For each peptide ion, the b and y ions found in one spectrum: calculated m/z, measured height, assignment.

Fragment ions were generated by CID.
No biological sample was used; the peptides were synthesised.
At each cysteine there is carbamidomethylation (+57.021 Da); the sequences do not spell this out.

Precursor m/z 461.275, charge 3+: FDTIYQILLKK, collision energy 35
263.103 130 b2
364.150 20 b3
371.763 10 y6++
388.292 30 y3
453.295 100 y7++
501.376 50 y4
509.837 80 y8++
560.360 999 y9++
614.460 40 y5
618.355 280 b10++
640.298 10 b5
768.356 10 b6

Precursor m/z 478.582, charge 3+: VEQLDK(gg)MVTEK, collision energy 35
147.113 60 y1
229.118 509 b2
238.639 30 y4++
276.155 120 y2
304.160 60 y5++
357.177 300 b3
377.203 849 y3
414.217 130 b6++
425.229 879 y6++
470.261 140 b4
482.742 50 y7++
529.271 80 b8++
539.284 599 y8++
579.795 40 b9++
585.288 390 b5
603.313 979 y9++
607.312 589 y5
644.316 30 b10++
667.835 999 y10++
827.426 60 b6
849.450 30 y6
958.466 60 b7
964.477 30 y7

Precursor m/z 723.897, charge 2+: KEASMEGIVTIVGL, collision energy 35
288.192 200 y3
329.182 20 b3
401.276 60 y4
416.214 30 b4
473.239 20 b9++
502.324 190 y5
523.763 60 b10++
547.254 70 b5
580.305 490 b11++
601.392 350 y6
629.839 999 b12++
658.350 460 b13++
676.297 120 b6
714.476 190 y7
733.319 40 b7
771.497 50 y8
846.403 450 b8
900.540 70 y9
945.471 490 b9
1031.581 40 y10
1046.519 210 b10
1118.613 70 y11
1159.603 649 b11
1258.671 90 b12
1315.693 20 b13

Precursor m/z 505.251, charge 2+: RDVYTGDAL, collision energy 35
203.139 60 y2
318.166 10 y3
371.204 40 b3
375.187 40 y4
404.185 40 b7++
439.704 999 b8++
476.235 90 y5
534.267 120 b4
635.315 100 b5
639.298 30 y6
692.336 30 b6
807.363 210 b7
878.400 470 b8

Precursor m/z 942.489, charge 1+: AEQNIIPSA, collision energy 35
387.224 20 y4
443.188 10 b4
556.273 170 b5
669.357 999 b6
766.409 20 b7
853.441 40 b8

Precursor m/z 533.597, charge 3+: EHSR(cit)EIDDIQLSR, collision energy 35
175.119 30 y1
252.150 80 y4++
262.151 260 y2
267.109 10 b2
308.692 60 y5++
320.638 10 b5++
354.141 50 b3
366.206 50 y6++
375.235 500 y3
377.180 90 b6++
423.719 70 y7++
434.693 120 b7++
480.261 50 y8++
492.207 210 b8++
503.294 999 y4
511.226 20 b4
548.749 300 b9++
612.778 330 b10++
616.378 100 y5
623.325 20 y10++
640.269 120 b5
666.841 10 y11++
669.320 330 b11++
712.836 110 b12++
731.405 140 y6
735.371 20 y12++
753.353 80 b6
846.432 190 y7
868.380 50 b7
983.406 220 b8
1096.491 50 b9

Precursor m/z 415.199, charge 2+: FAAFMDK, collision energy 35
147.113 20 y1
219.113 370 b2
262.140 50 y2
290.150 90 b3
393.180 120 y3
437.218 40 b4
540.249 170 y4
568.259 30 b5
611.286 999 y5
682.323 140 y6
683.286 110 b6

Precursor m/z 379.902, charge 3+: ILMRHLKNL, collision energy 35
132.102 20 y1
227.175 70 b2
246.145 30 y2
312.695 60 y5++
326.192 40 b5++
358.216 20 b3
374.240 30 y3
390.746 70 y6++
446.781 120 b7++
456.266 999 y7++
487.324 30 y4
503.803 60 b8++
512.808 729 y8++
651.376 10 b5

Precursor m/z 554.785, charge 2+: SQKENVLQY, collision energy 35
182.081 80 y1
216.098 90 b2
294.143 20 b5++
310.140 220 y2
344.193 70 b3
400.219 110 b7++
423.224 240 y3
447.240 100 y7++
464.248 999 b8++
473.235 50 b4
522.292 40 y4
587.278 60 b5
636.335 30 y5
686.347 430 b6
765.378 60 y6
799.431 490 b7
893.473 230 y7
927.489 220 b8

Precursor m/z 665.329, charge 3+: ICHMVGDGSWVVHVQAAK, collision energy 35
209.126 10 y4++
218.150 10 y2
258.661 10 y5++
274.122 60 b2
289.187 20 y3
327.190 60 y6++
376.724 50 y7++
411.181 90 b3
417.246 50 y4
426.259 40 y8++
516.314 120 y5
519.298 70 y9++
542.221 90 b4
562.814 20 y10++
572.239 80 b10++
591.325 210 y11++
621.773 130 b11++
641.290 170 b5
648.838 140 y12++
653.373 460 y6
677.349 200 y13++
698.311 20 b6
726.883 180 y14++
739.837 120 b13++
752.441 350 y7
789.371 80 b14++
792.404 410 y15++
813.338 80 b7
851.510 150 y8
853.401 100 b15++
860.933 999 y16++
870.360 40 b8
888.919 100 b16++
924.438 140 b17++
940.948 50 y17++
957.392 40 b9
1037.589 40 y9
1143.471 40 b10
1181.643 30 y11
1242.539 30 b11
1341.608 20 b12

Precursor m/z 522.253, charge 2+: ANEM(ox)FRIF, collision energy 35
166.086 370 y1
186.087 200 b2
279.170 460 y2
291.674 20 y4++
315.130 120 b3
365.191 20 y5++
383.171 350 b6++
429.713 380 y6++
435.271 559 y3
439.713 999 b7++
462.165 220 b4
486.734 350 y7++
582.340 679 y4
609.234 170 b5
729.375 370 y5
765.335 679 b6
858.418 609 y6
878.419 739 b7
972.461 20 y7